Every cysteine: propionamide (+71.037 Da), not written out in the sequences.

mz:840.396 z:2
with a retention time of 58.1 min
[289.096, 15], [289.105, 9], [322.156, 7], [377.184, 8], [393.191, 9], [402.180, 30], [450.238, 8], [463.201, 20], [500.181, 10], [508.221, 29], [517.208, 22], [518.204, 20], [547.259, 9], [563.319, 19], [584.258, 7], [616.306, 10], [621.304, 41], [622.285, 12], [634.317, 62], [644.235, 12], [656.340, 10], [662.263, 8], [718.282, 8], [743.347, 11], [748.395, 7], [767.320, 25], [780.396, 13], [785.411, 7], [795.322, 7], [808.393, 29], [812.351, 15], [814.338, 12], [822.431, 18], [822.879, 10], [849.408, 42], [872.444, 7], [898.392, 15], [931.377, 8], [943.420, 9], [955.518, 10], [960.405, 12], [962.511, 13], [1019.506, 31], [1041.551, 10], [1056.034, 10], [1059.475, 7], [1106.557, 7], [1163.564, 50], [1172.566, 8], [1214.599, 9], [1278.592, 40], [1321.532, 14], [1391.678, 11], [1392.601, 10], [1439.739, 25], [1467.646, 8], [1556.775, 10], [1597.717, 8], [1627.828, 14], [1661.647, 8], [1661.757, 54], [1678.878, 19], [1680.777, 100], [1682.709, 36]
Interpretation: CNLDGSGLEVIDAM[+15.9949]R
Posterior probability: 0.99
Not ruled out: none in contention
Molecular formula: C67H114N20O26S2 | Matched intensity: 41% | From protein: Prolow-density lipoprotein receptor-related protein 1 (LRP1, Q07954) | Neutral mass: 1678.777 Da | Order not shown by the fragments: C1-N2, M14-R15
Peak labels:
| m/z | ion |
|---|---|
| 1163.564 | y_11 |
| 849.408 | y_7 |
| 621.304 | y_5 |
| 1278.592 | y_12 |
| 1019.506 | y_9 |
| 402.180 | b_3 |
| 508.221 | y_4 |
| 808.393 | prec-CH4SO²⁺ |
| 517.208 | b_4 |
| 289.096 | b_2 |
| 962.511 | y_8 |
| 814.338 | b_8-NH3 |
| 644.235 | b_6-NH3 |
| 960.405 | b_9 |
| 1391.678 | y_13 |
| 955.518 | y_9-CH4SO |
| 500.181 | b_4-NH3 |
| 393.191 | y_3 |
| 1214.599 | y_12-CH4SO |
| 1172.566 | b_11 |
| 718.282 | b_7 |
| 785.411 | y_7-CH4SO |
| 1059.475 | b_10 |
| 1106.557 | y_10 |
| 322.156 | y_2 |

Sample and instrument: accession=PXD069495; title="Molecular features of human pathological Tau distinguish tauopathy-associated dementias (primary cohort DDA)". The sample material stems from Homo sapiens. Recorded for this sample: material: cerebral cortex; clinical group: chronic traumatic encephalopathy; extract: sarkosyl-insoluble fraction. Enzymatic digestion was performed using trypsin. Acquisition instrument: timsTOF Pro.